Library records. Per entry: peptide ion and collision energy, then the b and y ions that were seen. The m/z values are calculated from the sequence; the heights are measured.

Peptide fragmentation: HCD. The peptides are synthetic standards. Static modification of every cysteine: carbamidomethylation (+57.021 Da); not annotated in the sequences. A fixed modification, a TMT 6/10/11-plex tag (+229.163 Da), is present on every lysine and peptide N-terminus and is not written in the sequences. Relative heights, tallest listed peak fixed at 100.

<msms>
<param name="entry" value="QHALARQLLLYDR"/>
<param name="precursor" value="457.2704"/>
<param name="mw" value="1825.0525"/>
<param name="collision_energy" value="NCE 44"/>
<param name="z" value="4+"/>
<peak_mz>175.119 248.147 283.666 290.146 302.854 340.208 345.540 358.229 375.727 383.235 453.209 453.777 495.288 517.806 538.814 566.293 574.349 630.875 666.393 679.377 750.446 792.461 920.520</peak_mz>
<h>95 50 20 13 7 10 6 100 5 1 32 38 38 24 1 30 17 14 8 13 2 7 5</h>
<label>"y1" "b2^2" "b3^2" "y2" "b6^3" "b4^2" "b7^3" "b1" "b5^2" "b8^3" "y3" "b6^2" "b2" "b7^2" "y8^2" "y4" "b8^2" "y10^2" "y11^2" "y5" "b5" "y6" "y7"</label>
</msms>

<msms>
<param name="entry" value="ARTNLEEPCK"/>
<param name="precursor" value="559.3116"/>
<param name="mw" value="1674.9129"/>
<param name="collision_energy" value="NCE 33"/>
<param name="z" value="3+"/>
<peak_mz>229.158 268.657 279.682 301.207 317.183 336.703 376.276 393.245 457.766 522.288 536.306 570.814 633.359 650.829 688.364 762.402 891.444 914.526 1004.528 1043.568</peak_mz>
<h>2 4 2 1 43 6 15 5 41 100 16 7 71 2 1 16 3 6 1 9</h>
<label>"b2^2" "y2^2" "b3^2" "b1" "y3^2" "b4^2" "y1" "b5^2" "b6^2" "b7^2" "y2" "b8^2" "y3" "b9^2" "y9^2" "y4" "y5" "b6" "y6" "b7"</label>
</msms>

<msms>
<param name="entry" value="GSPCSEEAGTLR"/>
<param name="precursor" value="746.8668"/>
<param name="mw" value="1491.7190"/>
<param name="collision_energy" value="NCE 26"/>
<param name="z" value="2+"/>
<peak_mz>175.119 287.192 374.224 517.309 560.259 603.775 631.307 646.352 718.339 847.382 976.424 1047.461 1104.483 1119.510 1205.531 1206.542 1318.615</peak_mz>
<h>76 24 83 96 9 11 15 45 16 36 100 24 18 89 23 33 33</h>
<label>"y1" "b1" "b2" "y5" "y10^2" "y11^2" "b4" "y6" "b5" "b6" "b7" "b8" "b9" "y10" "b10" "y11" "b11"</label>
</msms>

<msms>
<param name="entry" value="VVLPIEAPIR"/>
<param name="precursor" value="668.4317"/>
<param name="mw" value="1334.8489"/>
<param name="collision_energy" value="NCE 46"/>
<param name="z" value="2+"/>
<peak_mz>175.119 288.203 329.239 385.256 428.307 456.293 541.391 585.336 638.444 698.420 751.528 795.472 880.570 908.556 951.608 1007.625</peak_mz>
<h>59 4 100 20 86 68 90 7 5 3 13 25 11 10 3 13</h>
<label>"y1" "y2" "b1" "y3" "b2" "y4" "b3" "y5" "b4" "y6" "b5" "y7" "b6" "y8" "b7" "y9"</label>
</msms>

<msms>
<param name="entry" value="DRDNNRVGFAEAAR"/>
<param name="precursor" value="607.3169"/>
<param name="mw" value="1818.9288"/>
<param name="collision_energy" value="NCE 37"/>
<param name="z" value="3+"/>
<peak_mz>175.119 246.156 308.666 317.193 345.197 488.770 500.760 517.273 545.791 602.813 616.325 652.339 660.326 664.341 687.857 721.363 730.368 738.377 752.379 787.897 820.431 823.416</peak_mz>
<h>95 4 7 27 22 7 18 6 9 100 32 13 18 5 5 31 15 20 29 19 31 37</h>
<label>"y1" "y2" "b3^2" "y3" "b1" "y9^2" "b6^2" "y5" "y10^2" "y11^2" "b3" "b9^2" "y12^2" "y6" "b10^2" "y7" "b4" "y13^2" "b11^2" "b12^2" "y8" "b13^2"</label>
</msms>

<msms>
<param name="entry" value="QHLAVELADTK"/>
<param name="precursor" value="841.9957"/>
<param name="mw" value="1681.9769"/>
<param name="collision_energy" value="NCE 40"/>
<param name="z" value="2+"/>
<peak_mz>358.229 376.276 477.323 495.288 592.350 608.372 663.387 679.409 776.472 778.477 905.514 907.520 1004.583 1075.620</peak_mz>
<h>100 32 75 83 17 49 16 37 11 18 8 14 4 10</h>
<label>"b1" "y1" "y2" "b2" "y3" "b3" "y4" "b4" "y5" "b5" "y6" "b6" "y7" "y8"</label>
</msms>

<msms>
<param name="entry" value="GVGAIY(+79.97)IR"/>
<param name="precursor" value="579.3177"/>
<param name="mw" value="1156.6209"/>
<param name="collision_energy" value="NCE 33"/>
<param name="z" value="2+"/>
<peak_mz>175.119 287.192 288.203 386.260 443.282 514.319 531.233 627.403 644.317 715.354 772.375 870.432 871.444 983.516</peak_mz>
<h>100 35 11 45 16 62 11 81 8 8 43 57 55 38</h>
<label>"y1" "b1" "y2" "b2" "b3" "b4" "y3" "b5" "y4" "y5" "y6" "b6" "y7" "b7"</label>
</msms>

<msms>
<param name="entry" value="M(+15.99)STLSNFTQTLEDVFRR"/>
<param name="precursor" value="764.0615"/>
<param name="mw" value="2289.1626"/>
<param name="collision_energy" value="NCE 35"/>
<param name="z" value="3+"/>
<peak_mz>175.119 239.648 289.182 331.220 346.696 377.206 411.217 464.238 467.759 478.288 518.283 565.285 577.357 582.312 632.836 678.369 692.384 706.370 765.401 806.908 821.426 863.450 879.444 913.973 934.510 957.489 1026.513 1058.533 1127.560 1163.617 1255.619 1264.664 1713.820</peak_mz>
<h>45 3 100 2 23 5 3 2 7 3 10 8 15 5 8 13 8 7 8 7 8 15 27 32 12 30 33 5 5 7 2 3 2</h>
<label>"y1" "y3^2" "y4^2" "y2" "y5^2" "b1" "y6^2" "b2" "y7^2" "y3" "y8^2" "b3" "y4" "y9^2" "y10^2" "b4" "y5" "y11^2" "b5" "y13^2" "y6" "y14^2" "b6" "y15^2" "y7" "y16^2" "b7" "b16^2" "b8" "y9" "b9" "y10" "b13"</label>
</msms>